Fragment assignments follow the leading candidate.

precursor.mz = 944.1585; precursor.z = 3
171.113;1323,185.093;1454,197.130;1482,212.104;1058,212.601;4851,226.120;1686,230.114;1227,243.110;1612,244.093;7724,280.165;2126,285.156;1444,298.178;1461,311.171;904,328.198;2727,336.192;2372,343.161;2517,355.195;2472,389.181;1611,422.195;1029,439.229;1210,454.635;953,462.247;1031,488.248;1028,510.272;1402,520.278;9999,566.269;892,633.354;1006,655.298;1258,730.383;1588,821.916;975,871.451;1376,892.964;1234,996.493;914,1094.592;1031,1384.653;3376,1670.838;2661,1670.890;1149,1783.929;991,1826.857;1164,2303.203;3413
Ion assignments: 336.192: y3, 520.278: y5, 633.354: y6, 1094.592: y10, 2303.203: y22, 285.156: b4, 439.229: b6-H2O, 510.272: b7-H2O, 212.104: GAT-H2O internal, 230.114: GAT internal, 280.165: IPS-H2O internal, 298.178: IPS internal, 355.195: PSLG internal, 462.247: PQVH internal
Peptide call: GGLGATASATGSEGVNLHRPQVHIPSLGF (about even)

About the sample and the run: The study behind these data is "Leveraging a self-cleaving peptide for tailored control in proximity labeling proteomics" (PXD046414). In terms of species, the sample is from Homo sapiens. The sample: material: cells; extract: streptavidin pull-down of biotinylated proteins. Proteolysis: trypsin. Spectra were acquired on Q Exactive HF. Fragment m/z values are singly charged equivalents where a charge could be assigned, and as recorded otherwise.